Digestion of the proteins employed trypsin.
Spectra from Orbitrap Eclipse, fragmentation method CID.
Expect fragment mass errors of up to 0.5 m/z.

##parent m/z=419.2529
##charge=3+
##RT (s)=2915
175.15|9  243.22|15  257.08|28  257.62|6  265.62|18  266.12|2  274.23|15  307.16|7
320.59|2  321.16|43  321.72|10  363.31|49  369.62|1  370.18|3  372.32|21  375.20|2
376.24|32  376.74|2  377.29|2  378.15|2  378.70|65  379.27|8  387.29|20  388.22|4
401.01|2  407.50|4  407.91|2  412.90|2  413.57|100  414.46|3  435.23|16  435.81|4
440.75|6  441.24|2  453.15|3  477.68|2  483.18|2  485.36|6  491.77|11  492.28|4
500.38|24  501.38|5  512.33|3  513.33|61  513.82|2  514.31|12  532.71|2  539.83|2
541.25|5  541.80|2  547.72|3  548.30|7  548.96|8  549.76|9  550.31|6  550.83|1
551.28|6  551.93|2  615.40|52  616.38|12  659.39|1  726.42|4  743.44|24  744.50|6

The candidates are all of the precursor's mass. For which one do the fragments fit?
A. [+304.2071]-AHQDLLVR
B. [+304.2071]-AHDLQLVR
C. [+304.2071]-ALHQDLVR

Option A: [+304.2071]-AHQDLLVR. Counting the matched b and y ions gives 16 for A, 12 for B and 9 for C.

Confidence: confident
Peak labels: 413.57 is prec-H2O+++, 378.70 is b4++, 513.33 is b2, 615.40 is y5, 363.31 is y6-H2O++, 321.16 is b3++, 376.24 is b1, 257.08 is b2++ or y2-NH3, 500.38 is y4, 743.44 is y6, 372.32 is y6++, 387.29 is y3, 435.23 is b5++, 274.23 is y2, 616.38 is y5 iso1, 491.77 is b6++, 175.15 is y1, 440.75 is y7++, 744.50 is y6 iso1, 485.36 is a2, 501.38 is y4 iso1, 726.42 is y6-NH3, 388.22 is y3 iso1